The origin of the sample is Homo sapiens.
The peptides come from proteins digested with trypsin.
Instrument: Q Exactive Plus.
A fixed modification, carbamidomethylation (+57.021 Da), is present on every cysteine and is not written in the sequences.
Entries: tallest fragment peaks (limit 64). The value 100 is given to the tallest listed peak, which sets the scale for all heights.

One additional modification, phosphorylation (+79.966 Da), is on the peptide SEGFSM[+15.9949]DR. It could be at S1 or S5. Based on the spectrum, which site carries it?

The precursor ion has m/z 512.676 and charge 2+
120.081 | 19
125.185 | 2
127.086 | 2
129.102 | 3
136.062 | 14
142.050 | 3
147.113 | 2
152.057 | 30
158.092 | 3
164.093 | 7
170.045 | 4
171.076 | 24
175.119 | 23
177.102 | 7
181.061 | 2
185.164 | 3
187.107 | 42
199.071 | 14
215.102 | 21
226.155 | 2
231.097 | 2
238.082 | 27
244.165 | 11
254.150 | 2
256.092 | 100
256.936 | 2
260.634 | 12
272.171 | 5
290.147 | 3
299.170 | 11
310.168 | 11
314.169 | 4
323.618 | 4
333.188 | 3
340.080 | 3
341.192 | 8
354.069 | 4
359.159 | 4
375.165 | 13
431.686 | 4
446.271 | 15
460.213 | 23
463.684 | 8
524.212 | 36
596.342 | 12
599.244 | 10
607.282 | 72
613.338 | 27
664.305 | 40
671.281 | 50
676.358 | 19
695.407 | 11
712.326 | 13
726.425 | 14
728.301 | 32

S1 accounts for y_4 at 524.212, y_5 at 671.281 and y_6 at 728.301, which S5 cannot do. The modification lies on S1, hence S[+79.9663]EGFSM[+15.9949]DR.

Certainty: 99%
Peak assignments: {"imm F": 120.081, "y_1-NH3": 158.092, "y_1": 175.119, "b_2-H3PO4": 199.071, "b_3-H3PO4": 256.092, "y_2": 290.147, "b_3": 354.069, "y_4-CH4SO": 460.213, "p-H3PO4++": 463.684, "y_4": 524.212, "y_5-CH4SO": 607.282, "y_6-CH4SO": 664.305, "y_5": 671.281, "y_6": 728.301}